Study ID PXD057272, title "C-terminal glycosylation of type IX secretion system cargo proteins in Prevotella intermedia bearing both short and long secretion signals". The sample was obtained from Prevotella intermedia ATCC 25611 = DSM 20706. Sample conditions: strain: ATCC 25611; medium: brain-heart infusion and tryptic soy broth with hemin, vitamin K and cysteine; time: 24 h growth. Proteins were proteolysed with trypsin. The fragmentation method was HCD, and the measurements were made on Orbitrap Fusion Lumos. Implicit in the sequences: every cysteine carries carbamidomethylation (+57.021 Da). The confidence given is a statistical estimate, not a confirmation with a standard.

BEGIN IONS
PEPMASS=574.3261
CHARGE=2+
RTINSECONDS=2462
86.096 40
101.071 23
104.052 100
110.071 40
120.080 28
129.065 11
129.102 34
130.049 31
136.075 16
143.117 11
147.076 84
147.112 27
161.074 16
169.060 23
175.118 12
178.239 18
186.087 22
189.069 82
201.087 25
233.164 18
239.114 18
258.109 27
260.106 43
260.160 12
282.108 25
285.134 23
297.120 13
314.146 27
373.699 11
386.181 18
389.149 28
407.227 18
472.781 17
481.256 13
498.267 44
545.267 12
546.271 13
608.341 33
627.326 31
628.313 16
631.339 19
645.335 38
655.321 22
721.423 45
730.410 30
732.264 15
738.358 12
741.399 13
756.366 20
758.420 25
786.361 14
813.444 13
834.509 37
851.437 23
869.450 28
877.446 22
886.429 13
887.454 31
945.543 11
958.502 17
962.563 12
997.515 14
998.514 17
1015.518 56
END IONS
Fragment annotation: y(1) (147.112); y(5) (608.341); y(6) (721.423); y(7) (834.509); y(8) (962.563); b(2) (186.087); b(3) (314.146); y(1)-H2O (129.102); y(8)-NH3 (945.543); y(8)-H2O++ (472.781); b(2)-NH3 (169.060); b(3)-NH3 (297.120); immonium L/I (86.096); immonium Q (101.071); immonium F (120.080)
Sequences that fit:
- GQQILSFNIK (prob. 99%)
Modifications: none; Calculated mass: 1146.6397 Da; Precursor mass error: -1.8 ppm; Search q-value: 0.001; Neutral mass: 1146.638 Da